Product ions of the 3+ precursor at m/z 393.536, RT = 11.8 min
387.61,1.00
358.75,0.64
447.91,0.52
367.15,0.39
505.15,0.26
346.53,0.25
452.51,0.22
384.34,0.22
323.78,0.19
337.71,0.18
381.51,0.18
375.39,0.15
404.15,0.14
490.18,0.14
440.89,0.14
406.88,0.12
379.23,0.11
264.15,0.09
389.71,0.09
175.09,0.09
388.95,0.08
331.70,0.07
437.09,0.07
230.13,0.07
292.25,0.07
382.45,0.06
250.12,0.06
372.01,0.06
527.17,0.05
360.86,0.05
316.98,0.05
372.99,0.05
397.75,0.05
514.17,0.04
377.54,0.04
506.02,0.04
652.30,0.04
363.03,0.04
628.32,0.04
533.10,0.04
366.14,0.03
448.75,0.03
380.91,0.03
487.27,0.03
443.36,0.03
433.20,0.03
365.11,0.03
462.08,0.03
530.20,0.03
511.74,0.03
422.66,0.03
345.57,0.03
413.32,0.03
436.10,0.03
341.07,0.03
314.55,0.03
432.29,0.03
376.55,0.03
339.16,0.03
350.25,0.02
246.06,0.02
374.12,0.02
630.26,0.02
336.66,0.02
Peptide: [TMT6plex]-HC[Carbamidomethyl]FTSAAR
Certainty: 0.99
Mods: a TMT 6/10/11-plex tag on the N-terminus and carbamidomethylation on C2; Molecular formula: C47[13C]4H80N15[15N]O14S; Calculated mass: 1177.5865 Da; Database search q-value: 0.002; Protein: Calcineurin-binding protein cabin-1 (Cabin1, G3X8Q1); Residues: 1189-1196; Species: Mus musculus; Neutral mass: 1177.586 Da; Residues whose order the peaks leave open: S5-A6
Peak identities: {"175.09": "y1", "246.06": "y2", "264.15": "b2++", "337.71": "b3++", "367.15": "b1", "379.23": "b4-H2O++", "387.61": "precursor-H2O+++", "404.15": "y4", "406.88": "y7++", "505.15": "y5", "506.02": "y5 iso1", "527.17": "b2", "652.30": "y6"}

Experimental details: Sample source (organism): Mus musculus. The protease here was trypsin. Fragment ions were generated by CID. Expect fragment mass errors of up to 0.5 m/z.